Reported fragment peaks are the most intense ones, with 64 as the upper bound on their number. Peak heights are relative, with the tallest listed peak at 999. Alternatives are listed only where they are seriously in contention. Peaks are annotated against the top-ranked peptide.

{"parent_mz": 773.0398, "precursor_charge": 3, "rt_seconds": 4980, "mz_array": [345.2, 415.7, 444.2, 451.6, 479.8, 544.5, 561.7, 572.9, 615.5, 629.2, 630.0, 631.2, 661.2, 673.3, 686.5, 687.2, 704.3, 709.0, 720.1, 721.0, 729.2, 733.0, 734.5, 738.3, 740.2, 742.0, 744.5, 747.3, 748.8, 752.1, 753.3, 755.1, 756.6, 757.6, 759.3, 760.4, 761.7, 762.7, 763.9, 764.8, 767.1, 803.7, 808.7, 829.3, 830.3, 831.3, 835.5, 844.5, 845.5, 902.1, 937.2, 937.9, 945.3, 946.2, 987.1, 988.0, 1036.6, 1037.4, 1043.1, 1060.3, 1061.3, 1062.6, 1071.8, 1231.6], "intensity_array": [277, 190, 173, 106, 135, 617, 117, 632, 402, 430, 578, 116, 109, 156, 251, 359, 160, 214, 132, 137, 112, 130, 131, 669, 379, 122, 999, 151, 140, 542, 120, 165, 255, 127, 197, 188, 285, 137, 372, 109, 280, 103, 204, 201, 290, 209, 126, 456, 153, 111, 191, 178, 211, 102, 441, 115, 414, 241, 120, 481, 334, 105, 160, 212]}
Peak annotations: 345.2 = y3, 415.7 = b6^2+ or y7^2+, 444.2 = y4, 479.8 = b8^2+, 544.5 = b9^2+, 572.9 = b10^2+, 615.5 = y11^2+, 629.2 = b11^2+, 630.0 = y5, 687.2 = b12^2+, 709.0 = y13^2+, 744.5 = y14^2+ or b13^2+, 759.3 = y6, 767.1 = precursor-H2O^3+, 830.3 = y7 or b6, 835.5 = b15-H2O^2+, 844.5 = b15^2+, 937.2 = b16^2+, 945.3 = y8, 946.2 = y8 isotope, 987.1 = b17^2+, 1036.6 = b18^2+, 1060.3 = y9, 1061.3 = y9 isotope, 1071.8 = b19^2+
Suggested sequence: (+229.16)-HGYGEGAGEGIDDAEWVVAR (very strong)
Modified residues: a TMT 6/10/11-plex tag on the N-terminus; Formula: C98[13C]4H150N27[15N]O34; Theoretical neutral mass: 2316.0974 Da; Error: +0.1 ppm; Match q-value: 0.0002; Species: Mus musculus

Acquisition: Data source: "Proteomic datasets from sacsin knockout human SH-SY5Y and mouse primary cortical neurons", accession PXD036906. The sample is from Mus musculus. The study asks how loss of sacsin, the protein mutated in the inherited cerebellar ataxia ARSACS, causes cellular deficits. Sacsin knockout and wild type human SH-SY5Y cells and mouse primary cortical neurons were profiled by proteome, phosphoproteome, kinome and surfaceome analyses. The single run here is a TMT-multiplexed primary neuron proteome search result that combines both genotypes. Proteolysis: trypsin. The fragments were produced by CID. Expect fragment mass errors of up to 0.5 m/z.